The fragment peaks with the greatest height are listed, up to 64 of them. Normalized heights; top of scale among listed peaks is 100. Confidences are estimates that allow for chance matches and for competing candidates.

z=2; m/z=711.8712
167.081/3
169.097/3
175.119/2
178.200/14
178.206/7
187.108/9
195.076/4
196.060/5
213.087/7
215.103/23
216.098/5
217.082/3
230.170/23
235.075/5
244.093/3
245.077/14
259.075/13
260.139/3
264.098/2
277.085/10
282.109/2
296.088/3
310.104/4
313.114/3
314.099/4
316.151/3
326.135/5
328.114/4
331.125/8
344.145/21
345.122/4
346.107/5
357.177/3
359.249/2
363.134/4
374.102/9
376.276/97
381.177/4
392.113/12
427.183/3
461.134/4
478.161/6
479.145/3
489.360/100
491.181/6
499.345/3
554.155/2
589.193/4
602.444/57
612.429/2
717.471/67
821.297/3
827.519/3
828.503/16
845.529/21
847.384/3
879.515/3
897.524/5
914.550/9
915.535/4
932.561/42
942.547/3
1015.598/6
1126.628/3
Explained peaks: 376.276 (y1 +K[TMT6plex]) | 489.360 (y2 +I) | 602.444 (y3 +I) | 717.471 (y4 +D) | 845.529 (y5 +Q) | 932.561 (y6 +S) | 215.103 (b2 +VD) | 344.145 (b3 +E) | 491.181 (b4 +M[Oxidation]) | 821.297 (b7 +SQD) | 359.249 (y1-NH3) | 827.519 (y5-H2O) | 828.503 (y5-NH3) | 914.550 (y6-H2O) | 915.535 (y6-NH3) | 1015.598 (y7-CH4SO) | 326.135 (b3-H2O) | 427.183 (b4-CH4SO) | 187.108 (a2) | 316.151 (a3) | 216.098 (internal-SQ) | 217.082 (internal-DE-CO) | 235.075 (internal-M[Oxidation]S) | 244.093 (internal-QD) | 245.077 (internal-DE) | 259.075 (internal-EM[Oxidation]-H2O) | 277.085 (internal-EM[Oxidation]) | 313.114 (internal-SQD-H2O) | 331.125 (internal-SQD) | 345.122 (internal-M[Oxidation]SQ-H2O) | 357.177 (internal-QDI) | 363.134 (internal-M[Oxidation]SQ) | 374.102 (internal-DEM[Oxidation]-H2O) | 392.113 (internal-DEM[Oxidation]) | 478.161 (internal-M[Oxidation]SQD) | 479.145 (internal-DEM[Oxidation]S) | 230.170 (cleaved tag)
Peptide: VDEM[Oxidation]SQDIIK[TMT6plex]
Confidence in the match: 0.99
Mods: oxidation on M4 and a TMT 6/10/11-plex tag on K10 | Formula: C57[13C]4H104N13[15N]O22S | Theoretical neutral mass: 1421.7275 Da | Error: +0.3 ppm | Share of listed intensity explained: 85% | Cleavages seen: 8 of 9 | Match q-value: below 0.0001 | Source protein: Eukaryotic translation initiation factor 3 subunit H (Eif3h, Q91WK2) | Organism: Mus musculus | Observed mass: 1421.728 Da

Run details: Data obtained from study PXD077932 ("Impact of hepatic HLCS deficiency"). Sample origin: Mus musculus. Sample details: run type: fraction series; material: liver; genotype: Hlcs floxed; time: 24 h fasted; tmt mix: eGFP-injected control and iCre-injected Hlcs liver knockout; fraction: 14. For digestion, trypsin was used. These are HCD spectra acquired on Orbitrap Fusion Lumos.